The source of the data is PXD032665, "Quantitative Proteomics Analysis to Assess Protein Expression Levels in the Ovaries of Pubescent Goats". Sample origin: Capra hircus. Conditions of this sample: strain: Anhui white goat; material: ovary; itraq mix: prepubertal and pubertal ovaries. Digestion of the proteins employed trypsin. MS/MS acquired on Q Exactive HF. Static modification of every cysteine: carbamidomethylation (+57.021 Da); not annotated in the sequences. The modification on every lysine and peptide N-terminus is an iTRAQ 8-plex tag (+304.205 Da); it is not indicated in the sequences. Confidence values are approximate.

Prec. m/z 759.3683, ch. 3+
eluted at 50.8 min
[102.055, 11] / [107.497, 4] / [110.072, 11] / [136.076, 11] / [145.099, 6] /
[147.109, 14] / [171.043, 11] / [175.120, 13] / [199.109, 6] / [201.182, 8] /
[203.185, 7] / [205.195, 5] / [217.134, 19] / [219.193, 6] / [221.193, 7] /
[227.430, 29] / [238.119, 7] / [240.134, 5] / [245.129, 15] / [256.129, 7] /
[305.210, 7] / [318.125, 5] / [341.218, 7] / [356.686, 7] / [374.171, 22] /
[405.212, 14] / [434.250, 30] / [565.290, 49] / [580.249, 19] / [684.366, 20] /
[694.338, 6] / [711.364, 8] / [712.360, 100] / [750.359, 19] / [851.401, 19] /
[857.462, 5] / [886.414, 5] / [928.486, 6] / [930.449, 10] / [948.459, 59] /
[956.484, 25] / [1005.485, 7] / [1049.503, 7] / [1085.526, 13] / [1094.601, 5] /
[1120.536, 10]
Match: EMFPFEAATPTGISASCR
Certainty: very high, 99%
Formula: C92[13C]7H154N25[15N]O31S2
Calculated monoisotopic mass: 2275.0920 Da
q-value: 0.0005
From protein: Thymopoietin (TMPO, A0A8C2NEK8)
Protein positions: 427-444
Taxon: Capra hircus
Precursor neutral mass: 2275.083 Da
Residues whose order the peaks leave open: P4-F5, G12-I13, S14-C17
Peak assignments: 102.055 is Imm-E, 175.120 is y1, 199.109 is int(TP), 217.134 is int(FP-CO), 238.119 is int(PTG-H2O), 245.129 is int(FP), 256.129 is int(PTG), 305.210 is cleaved tag, 318.125 is y2-NH3, 374.171 is int(PFE), 434.250 is b1, 565.290 is b2, 580.249 is y5, 684.366 is a3, 712.360 is b3, 750.359 is y7, 851.401 is y8, 928.486 is a5, 930.449 is y9-H2O, 948.459 is y9, 956.484 is b5, 1049.503 is y10, 1085.526 is b6, 1120.536 is y11